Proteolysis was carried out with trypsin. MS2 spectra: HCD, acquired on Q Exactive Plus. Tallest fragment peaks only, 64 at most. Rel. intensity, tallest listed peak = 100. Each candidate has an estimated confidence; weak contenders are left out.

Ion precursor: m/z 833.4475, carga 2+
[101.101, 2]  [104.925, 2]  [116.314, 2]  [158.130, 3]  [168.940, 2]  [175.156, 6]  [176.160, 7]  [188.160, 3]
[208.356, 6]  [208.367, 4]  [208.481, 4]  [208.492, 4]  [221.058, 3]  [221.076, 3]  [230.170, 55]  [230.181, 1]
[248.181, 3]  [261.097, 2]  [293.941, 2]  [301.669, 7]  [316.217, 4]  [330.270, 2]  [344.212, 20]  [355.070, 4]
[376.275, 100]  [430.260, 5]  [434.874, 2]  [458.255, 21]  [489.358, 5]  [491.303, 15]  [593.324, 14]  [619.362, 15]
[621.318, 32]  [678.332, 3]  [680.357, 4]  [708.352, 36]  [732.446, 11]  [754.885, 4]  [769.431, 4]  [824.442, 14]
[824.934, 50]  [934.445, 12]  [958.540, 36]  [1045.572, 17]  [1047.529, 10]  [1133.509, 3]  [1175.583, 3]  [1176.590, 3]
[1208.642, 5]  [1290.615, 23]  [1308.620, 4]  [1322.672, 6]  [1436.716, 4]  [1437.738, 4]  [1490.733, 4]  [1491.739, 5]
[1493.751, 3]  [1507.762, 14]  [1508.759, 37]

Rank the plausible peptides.
(tmt)-NNYSPEIQDK(tmt) (0.99)

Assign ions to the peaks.
  230.170 whole tag
  316.217 a1
  344.212 b1
  376.275 y1
  430.260 a2
  458.255 b2
  491.303 y2
  593.324 a3
  619.362 y3
  621.318 b3
  680.357 a4
  708.352 b4
  732.446 y4
  824.442 p-H2O^2
  824.934 p-NH3^2
  934.445 b6
  958.540 y6
  1045.572 y7
  1047.529 b7
  1175.583 b8
  1176.590 b8+i
  1208.642 y8
  1290.615 b9
  1322.672 y9

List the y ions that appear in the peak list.
y1, y2, y3, y4, y6, y7, y8 and y9.

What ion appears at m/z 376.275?
The peak at m/z 376.275 is y1: the last residue (K), charge 1+.

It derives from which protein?
HDOD domain-containing protein (DQK91_00545, A0A6P1ZPL7), residues 312 to 321.